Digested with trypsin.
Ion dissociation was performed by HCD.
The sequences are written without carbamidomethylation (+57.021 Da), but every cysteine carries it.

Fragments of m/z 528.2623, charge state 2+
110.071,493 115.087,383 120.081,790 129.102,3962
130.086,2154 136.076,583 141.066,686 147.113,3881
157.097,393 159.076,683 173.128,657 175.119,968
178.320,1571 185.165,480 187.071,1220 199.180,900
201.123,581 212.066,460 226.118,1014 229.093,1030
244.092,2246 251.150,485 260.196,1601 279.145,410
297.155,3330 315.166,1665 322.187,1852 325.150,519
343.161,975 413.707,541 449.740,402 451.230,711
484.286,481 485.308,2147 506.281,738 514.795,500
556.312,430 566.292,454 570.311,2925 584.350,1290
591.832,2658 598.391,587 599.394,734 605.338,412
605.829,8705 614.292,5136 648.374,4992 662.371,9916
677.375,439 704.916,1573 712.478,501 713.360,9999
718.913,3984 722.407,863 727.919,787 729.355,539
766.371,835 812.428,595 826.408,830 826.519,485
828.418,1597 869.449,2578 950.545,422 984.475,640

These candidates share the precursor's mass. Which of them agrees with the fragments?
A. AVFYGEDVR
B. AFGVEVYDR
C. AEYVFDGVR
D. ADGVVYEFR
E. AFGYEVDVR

D, that is, ADGVVYEFR.

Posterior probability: 99%
Matched peaks:
- Imm-F, 120.081
- Imm-Y, 136.076
- a2, 159.076
- y1, 175.119
- b2, 187.071
- b3, 244.092
- a4, 315.166
- y2, 322.187
- b4-18, 325.150
- b4, 343.161
- y3, 451.230
- y4, 614.292
- y5, 713.360
- y6, 812.428
- y7, 869.449
- y8, 984.475